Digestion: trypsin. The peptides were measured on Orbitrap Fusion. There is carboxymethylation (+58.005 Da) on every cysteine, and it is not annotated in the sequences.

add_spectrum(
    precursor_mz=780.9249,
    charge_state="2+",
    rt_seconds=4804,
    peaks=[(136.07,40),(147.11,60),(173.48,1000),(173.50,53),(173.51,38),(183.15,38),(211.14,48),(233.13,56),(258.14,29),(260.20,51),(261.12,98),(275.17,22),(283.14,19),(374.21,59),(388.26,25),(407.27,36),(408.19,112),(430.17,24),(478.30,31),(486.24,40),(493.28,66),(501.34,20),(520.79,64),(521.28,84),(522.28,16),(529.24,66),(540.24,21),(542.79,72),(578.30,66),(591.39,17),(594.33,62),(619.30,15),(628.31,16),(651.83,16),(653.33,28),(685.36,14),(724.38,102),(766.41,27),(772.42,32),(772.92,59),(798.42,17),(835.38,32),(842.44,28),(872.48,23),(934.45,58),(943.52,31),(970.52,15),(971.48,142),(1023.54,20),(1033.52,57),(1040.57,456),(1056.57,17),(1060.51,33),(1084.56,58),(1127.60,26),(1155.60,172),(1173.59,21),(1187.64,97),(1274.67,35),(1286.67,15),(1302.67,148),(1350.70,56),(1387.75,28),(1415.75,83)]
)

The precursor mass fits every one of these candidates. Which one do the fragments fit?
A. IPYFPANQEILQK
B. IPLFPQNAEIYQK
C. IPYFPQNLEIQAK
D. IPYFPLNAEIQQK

Option A. b and y ions with a match: 18 for A, 7 for B, 11 for C and 13 for D.

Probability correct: 99%
Peak labels: imm(Y) = 136.07, y1 = 147.11, a2 = 183.15, b2 = 211.14, y2-NH3 = 258.14, y2 = 275.17, b3 = 374.21, y3 = 388.26, PYF internal = 408.19, a4 = 493.28, y4 = 501.34, y9++ = 520.79, b4 = 521.28, PANQE internal = 540.24, y10++ = 594.33, PANQEI internal = 653.33, y12++ = 724.38, prec-NH3++ = 772.42, prec-NH3++ iso1 = 772.92, y7 = 872.48, y8 = 943.52, y9-NH3 = 1023.54, y9 = 1040.57, b9 = 1060.51, b10 = 1173.59, y10 = 1187.64, b11 = 1286.67, y11 = 1350.70